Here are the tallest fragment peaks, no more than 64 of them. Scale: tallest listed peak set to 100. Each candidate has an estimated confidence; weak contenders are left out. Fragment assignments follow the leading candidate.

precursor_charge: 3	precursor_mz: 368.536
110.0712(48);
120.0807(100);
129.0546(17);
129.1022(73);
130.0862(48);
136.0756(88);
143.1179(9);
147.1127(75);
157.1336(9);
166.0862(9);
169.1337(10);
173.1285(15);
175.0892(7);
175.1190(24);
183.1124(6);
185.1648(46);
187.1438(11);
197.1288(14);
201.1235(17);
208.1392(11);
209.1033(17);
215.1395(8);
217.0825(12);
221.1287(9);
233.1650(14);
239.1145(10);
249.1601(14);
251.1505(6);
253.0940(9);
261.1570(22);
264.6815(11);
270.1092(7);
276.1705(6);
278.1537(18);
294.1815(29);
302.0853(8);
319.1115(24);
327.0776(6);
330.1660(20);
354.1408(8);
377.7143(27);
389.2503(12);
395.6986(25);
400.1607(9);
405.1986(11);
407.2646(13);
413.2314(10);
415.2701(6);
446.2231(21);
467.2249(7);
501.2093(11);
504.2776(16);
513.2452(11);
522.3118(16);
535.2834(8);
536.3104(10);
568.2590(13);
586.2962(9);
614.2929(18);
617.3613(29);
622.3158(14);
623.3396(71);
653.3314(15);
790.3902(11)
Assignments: imm. H (110.0712), imm. F (120.0807), y1-H2O (129.1022), y1-NH3 (130.0862), y1 (147.1127), a2 (185.1648), y2 (278.1537), internal THD (354.1408), y6++ (395.6986), internal HDF (400.1607), y7++ (446.2231), internal LTHD (467.2249), internal THDF (501.2093), internal HDFI (513.2452), y5 (653.3314), y6 (790.3902)
Putative IDs:
  VLTHDFIMK (very strong, 99%)
PTMs: none | Monoisotopic mass: 1102.5845 Da | Matched intensity: 41% | Cleavages seen: 5 of 8 | Precursor neutral mass: 1102.586 Da

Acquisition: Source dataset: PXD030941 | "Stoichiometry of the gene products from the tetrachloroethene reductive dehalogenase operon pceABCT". Sample source (organism): Dehalobacter restrictus. Proteolytic enzyme: trypsin. Setup: Orbitrap Exploris 480, HCD.